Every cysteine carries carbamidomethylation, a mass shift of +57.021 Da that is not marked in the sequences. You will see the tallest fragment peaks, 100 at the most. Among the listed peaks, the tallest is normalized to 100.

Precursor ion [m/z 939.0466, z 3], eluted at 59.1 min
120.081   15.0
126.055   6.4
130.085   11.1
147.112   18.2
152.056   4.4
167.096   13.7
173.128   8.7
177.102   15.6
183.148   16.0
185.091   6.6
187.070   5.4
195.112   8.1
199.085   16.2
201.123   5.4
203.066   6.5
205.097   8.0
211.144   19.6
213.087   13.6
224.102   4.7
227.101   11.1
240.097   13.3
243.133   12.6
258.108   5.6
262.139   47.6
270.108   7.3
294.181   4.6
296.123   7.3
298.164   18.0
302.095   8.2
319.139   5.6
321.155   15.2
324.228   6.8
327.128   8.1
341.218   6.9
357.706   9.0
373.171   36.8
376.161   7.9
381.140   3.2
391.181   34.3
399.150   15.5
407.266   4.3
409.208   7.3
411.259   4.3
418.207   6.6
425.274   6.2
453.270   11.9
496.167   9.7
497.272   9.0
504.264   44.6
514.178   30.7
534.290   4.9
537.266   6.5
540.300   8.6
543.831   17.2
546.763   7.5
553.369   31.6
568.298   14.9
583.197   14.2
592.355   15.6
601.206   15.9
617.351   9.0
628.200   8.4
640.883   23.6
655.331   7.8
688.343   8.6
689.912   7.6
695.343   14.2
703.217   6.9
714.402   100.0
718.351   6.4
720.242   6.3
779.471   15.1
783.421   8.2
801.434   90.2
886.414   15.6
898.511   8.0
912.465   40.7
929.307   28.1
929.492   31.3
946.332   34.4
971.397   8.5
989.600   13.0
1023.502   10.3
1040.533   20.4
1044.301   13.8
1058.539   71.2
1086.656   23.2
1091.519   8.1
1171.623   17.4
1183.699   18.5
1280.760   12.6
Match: GFNGCDS(+79.97)PEPDGEDSLEQSPLLEDK, probability 99%
Modifications: phosphorylation on S7
Theoretical neutral mass: 2814.1215 Da
Explained intensity: 66%
Bond coverage: 14 of 24
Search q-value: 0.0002
Neutral mass: 2814.118 Da
Fragment matches: 120.081 = imm F | 130.085 = y1-NH3 | 147.112 = y1 | 173.128 = internal SL-CO | 177.102 = a2 | 183.148 = internal PL-CO | 185.091 = internal SP | 187.070 = internal GE | 201.123 = internal SL | 203.066 = internal DS | 205.097 = b2 | 211.144 = internal PL | 213.087 = internal PD | 227.101 = internal PE | 240.097 = internal EQ-H2O | 243.133 = internal LE | 258.108 = internal EQ | 262.139 = y2 | 270.108 = internal PDG | 302.095 = internal DGE | 319.139 = b3 | 324.228 = internal PLL | 357.706 = y6^2+ | 373.171 = y3-H2O | 376.161 = b4 | 391.181 = y3 | 399.150 = internal EPDG | 411.259 = internal SPLL | 453.270 = internal PLLE | 504.264 = y4 | 514.178 = internal PDGED | 568.298 = internal PLLED | 601.206 = internal PDGEDS | 617.351 = y5 | 714.402 = y6 | 720.242 = b7-H3PO4 | 783.421 = y7-H2O | 801.434 = y7 | 886.414 = y16^2+ | 912.465 = y8-NH3 | 929.492 = y8 | 946.332 = b9-H3PO4 | 1040.533 = y9-H2O | 1044.301 = b9 | 1058.539 = y9 | 1171.623 = y10

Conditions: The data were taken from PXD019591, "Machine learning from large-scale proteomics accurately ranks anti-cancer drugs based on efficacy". Organism of origin: Homo sapiens. The protein sample was treated with trypsin for digestion. The mass spectrometer used for acquisition was Q Exactive Plus.